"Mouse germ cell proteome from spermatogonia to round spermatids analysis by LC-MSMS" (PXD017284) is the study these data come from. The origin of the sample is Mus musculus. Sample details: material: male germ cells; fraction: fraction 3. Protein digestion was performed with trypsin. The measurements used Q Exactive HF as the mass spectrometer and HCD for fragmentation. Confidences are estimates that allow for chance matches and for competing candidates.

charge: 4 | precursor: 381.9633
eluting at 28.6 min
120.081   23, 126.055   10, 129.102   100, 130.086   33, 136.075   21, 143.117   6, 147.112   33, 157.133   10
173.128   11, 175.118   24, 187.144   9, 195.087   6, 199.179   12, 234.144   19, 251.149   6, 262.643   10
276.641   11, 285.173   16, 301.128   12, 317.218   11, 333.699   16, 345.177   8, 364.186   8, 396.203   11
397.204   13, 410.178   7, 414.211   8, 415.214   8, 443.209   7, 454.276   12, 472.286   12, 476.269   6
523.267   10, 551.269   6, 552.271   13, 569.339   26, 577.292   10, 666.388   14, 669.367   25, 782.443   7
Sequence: ILKDGDTLSQHGIK
Confidence: good
Calculated mass: 1523.8308 Da
Explained intensity: 39%
Bonds covered: 5 of 13
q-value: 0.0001
Protein: Ubiquilin-4 (Ubqln4, Q99NB8)
Residues: 60-73
Organism: Mus musculus
Order taken from the database: I1-T7, S9-Q10, G12-I13
Assigned peaks:
129.102	y1-H2O
130.086	y1-NH3
147.112	y1
669.367	y6
454.276	y4
199.179	a2
317.218	y3
410.178	internal SQHG
782.443	y7